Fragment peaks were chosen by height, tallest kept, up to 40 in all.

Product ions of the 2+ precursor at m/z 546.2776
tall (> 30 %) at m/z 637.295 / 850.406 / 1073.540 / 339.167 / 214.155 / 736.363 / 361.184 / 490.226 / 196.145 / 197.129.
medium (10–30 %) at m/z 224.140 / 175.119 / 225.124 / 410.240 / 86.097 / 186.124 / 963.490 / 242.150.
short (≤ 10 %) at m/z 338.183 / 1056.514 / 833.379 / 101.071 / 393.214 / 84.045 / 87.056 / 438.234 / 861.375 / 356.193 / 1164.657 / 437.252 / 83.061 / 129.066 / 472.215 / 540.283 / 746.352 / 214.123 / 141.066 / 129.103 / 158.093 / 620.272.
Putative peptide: QLNVFEGER (99%)
Chemical formula: C47H74N14O16 | Theoretical neutral mass: 1090.5407 Da | Intensity explained: 71% | Bonds covered: 7 of 8 | From protein: DNA-directed RNA polymerase subunit beta' (rpoC, A0A7H8UAG5) | Precursor neutral mass: 1090.541 Da | Order not fixed by the main ion series: G7-E8
Labelled peaks: 84.045 immonium E-H2O; 86.097 immonium L/I; 87.056 immonium N; 101.071 a1+; 158.093 y1-NH3+; 175.119 y1+; 214.155 a2+; 224.140 b2-H2O+; 225.124 b2-NH3+; 242.150 b2+; 338.183 b3-H2O+; 339.167 b3-NH3+; 356.193 b3+; 361.184 y3+; 437.252 b4-H2O+; 438.234 b4-NH3+; 472.215 y4-H2O+; 490.226 y4+; 620.272 y5-NH3+; 637.295 y5+; 736.363 y6+; 833.379 y7-NH3+; 850.406 y7+; 963.490 y8+

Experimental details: Material from Enterobacter cloacae was analysed. Cells treated overnight with probe plus NV716 were bead-lysed, clicked to desthiobiotin-PEG3-azide and enriched on streptavidin. Proteins ran briefly into a NuPAGE gel and were trypsin digested. LC-MS/MS ran on a Q Exactive Plus with HCD, label-free quantification. Recorded for this sample: strain: ATCC 23355; material: cell lysate; extract: streptavidin enrichment of click-labelled proteins. enzyme=trypsin. Tandem mass spectra were obtained on Q Exactive Plus. Peaks come from MaxQuant's processed lists, in which most multiply charged fragments are given as 1+.